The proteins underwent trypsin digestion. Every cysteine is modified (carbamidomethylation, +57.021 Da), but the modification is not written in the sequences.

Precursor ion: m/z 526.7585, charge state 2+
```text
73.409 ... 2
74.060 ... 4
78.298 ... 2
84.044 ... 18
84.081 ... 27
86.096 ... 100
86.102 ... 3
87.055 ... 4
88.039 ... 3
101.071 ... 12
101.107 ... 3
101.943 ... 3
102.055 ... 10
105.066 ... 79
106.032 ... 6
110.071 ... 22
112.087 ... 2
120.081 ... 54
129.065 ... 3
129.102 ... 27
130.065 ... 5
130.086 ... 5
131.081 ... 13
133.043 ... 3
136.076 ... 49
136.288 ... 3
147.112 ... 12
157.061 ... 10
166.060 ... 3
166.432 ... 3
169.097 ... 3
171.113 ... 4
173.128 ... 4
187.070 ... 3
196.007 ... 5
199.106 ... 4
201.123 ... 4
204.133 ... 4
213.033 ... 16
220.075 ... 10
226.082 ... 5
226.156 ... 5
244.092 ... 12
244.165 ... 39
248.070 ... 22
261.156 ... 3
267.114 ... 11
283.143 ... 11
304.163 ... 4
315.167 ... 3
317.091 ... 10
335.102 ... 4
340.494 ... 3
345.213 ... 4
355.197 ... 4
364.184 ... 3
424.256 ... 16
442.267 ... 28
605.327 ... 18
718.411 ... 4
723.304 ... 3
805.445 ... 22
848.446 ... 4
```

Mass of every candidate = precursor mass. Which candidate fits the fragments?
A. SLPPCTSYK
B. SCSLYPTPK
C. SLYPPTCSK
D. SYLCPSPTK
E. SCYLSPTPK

(B)

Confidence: confident, 99%
What each peak is: 74.060 (immonium T), 84.081 (immonium K-NH3), 86.096 (immonium L/I), 101.107 (immonium K), 129.102 (y1-H2O), 130.086 (y1-NH3), 133.043 (immonium C(cam)), 136.076 (immonium Y), 147.112 (y1), 171.113 (int. PT-CO), 173.128 (int. SL-CO), 199.106 (int. PT), 201.123 (int. SL), 220.075 (a2), 226.156 (y2-H2O), 244.165 (y2), 248.070 (b2), 317.091 (b3-H2O), 335.102 (b3), 345.213 (y3), 364.184 (int. SLY), 424.256 (y4-H2O), 442.267 (y4), 605.327 (y5), 718.411 (y6), 805.445 (y7)